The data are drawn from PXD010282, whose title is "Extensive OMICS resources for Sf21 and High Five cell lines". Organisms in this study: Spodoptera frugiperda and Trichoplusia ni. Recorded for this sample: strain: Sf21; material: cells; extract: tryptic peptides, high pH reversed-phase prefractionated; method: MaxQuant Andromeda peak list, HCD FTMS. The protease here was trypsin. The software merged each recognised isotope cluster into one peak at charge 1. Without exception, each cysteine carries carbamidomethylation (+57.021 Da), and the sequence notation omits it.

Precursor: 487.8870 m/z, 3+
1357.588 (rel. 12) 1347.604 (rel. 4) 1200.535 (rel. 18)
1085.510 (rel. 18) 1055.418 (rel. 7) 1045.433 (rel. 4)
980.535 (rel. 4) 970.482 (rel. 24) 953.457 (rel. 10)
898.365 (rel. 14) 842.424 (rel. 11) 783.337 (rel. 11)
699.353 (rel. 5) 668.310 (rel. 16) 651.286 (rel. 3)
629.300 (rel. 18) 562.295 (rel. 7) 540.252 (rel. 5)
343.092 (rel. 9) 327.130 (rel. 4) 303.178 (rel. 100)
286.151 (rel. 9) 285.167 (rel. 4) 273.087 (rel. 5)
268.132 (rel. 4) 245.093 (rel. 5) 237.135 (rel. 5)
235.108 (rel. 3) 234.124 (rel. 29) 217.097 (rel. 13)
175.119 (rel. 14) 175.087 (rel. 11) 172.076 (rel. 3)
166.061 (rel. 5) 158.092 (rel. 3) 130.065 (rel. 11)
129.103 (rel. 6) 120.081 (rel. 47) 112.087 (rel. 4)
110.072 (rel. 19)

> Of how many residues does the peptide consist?
12 residues.

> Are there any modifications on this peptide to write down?
Negative.

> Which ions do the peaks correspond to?
175.119 [y1 +R]; 303.178 [y2 +Q]; 629.300 [y5 +PND]; 842.424 [y7 +GR]; 970.482 [y8 +Q]; 1085.510 [y9 +D]; 1200.535 [y10 +D]; 1347.604 [y11 +F]; 158.092 [y1-NH3]; 285.167 [y2-H2O]; 286.151 [y2-NH3]; 953.457 [y8-NH3]; 245.093 [b2-NH3]; 234.124 [a2]; 327.130 [internal-PND]; 112.087 [imm R-NH3]; 120.081 [imm F]

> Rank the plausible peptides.
* NFDDQGRPNDQR | 0.99

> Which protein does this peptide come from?
SR-related and CTD-associated factor 4 isoform X1 (LOC118276140, A0A9R0F769, Spodoptera frugiperda), residues 1195 to 1206; it is shared, with other genes numbering 1.